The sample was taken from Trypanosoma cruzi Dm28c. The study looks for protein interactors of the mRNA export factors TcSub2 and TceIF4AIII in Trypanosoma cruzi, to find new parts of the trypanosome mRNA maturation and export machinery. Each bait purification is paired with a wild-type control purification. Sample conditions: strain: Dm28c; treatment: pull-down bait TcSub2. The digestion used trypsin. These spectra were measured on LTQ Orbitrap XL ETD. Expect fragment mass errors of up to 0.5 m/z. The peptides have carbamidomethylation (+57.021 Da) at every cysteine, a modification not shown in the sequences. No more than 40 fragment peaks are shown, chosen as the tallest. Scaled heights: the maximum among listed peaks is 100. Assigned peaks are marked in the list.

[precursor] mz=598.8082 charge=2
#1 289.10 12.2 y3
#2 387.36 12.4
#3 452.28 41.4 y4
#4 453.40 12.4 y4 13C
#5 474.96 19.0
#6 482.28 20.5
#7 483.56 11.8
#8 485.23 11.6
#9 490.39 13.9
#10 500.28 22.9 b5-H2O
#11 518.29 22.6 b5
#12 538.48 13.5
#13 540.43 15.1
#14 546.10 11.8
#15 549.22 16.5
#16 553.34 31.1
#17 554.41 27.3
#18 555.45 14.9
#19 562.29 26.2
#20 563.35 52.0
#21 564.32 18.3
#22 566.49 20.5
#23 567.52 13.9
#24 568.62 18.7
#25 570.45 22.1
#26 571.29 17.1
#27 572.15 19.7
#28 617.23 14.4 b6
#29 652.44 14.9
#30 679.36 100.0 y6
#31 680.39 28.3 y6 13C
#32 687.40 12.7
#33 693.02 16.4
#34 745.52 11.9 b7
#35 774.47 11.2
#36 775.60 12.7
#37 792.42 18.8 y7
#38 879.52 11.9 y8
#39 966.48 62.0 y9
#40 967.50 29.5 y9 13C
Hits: {"VMSSLVQYGGR": 0.99}
Molecular formula: C51H85N15O16S
Share of listed intensity explained: 44%
Bond coverage: 7 of 10
From protein: Pumilio (TCDM_00629, V5DSY9)